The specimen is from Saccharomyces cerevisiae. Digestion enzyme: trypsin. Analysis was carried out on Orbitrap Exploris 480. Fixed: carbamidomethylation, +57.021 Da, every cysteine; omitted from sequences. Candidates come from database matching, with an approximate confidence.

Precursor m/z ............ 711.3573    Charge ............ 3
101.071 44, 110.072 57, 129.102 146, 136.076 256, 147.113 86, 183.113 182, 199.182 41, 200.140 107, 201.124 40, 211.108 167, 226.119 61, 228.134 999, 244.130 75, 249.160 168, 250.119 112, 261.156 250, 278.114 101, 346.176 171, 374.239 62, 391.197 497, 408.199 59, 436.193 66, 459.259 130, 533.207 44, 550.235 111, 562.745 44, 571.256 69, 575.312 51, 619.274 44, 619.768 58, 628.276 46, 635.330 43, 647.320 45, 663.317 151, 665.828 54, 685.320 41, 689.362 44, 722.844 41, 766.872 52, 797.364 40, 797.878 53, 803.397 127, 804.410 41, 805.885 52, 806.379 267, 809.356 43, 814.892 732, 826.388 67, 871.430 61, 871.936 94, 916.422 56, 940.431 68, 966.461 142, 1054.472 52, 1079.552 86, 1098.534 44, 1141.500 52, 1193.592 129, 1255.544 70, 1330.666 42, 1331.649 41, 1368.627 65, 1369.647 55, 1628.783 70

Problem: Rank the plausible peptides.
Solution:
1. LNYIPSNHNLYNNSNINK, probability 99%

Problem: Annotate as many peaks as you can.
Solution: 110.07: imm. H | 129.10: y1-H2O+ | 136.08: imm. Y | 147.11: y1+ | 200.14: a2+ | 211.11: b2-NH3+ | 228.13: b2+ | 244.13: y2-NH3+ | 250.12: NY-CO internal | 261.16: y2+ | 278.11: NY internal | 374.24: y3+ | 391.20: b3+ | 436.19: PSNH internal | 550.24: PSNHN internal | 575.31: y5+ | 663.32: PSNHNL internal | 665.83: y11++ | 689.36: y6+ | 722.84: y12++ | 803.40: y7+ | 805.89: y14-H2O++ | 806.38: y14-NH3++ | 814.89: y14++ | 871.43: y15++ | 871.94: y15++ iso1 | 966.46: y8+ | 1079.55: y9+ | 1193.59: y10+ | 1330.67: y11+ | 1628.78: y14+

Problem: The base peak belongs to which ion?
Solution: m/z 228.134 is assigned as b2+, that is, the first 2 residues (LN), charge 1+.

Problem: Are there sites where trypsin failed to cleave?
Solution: Zero missed sites.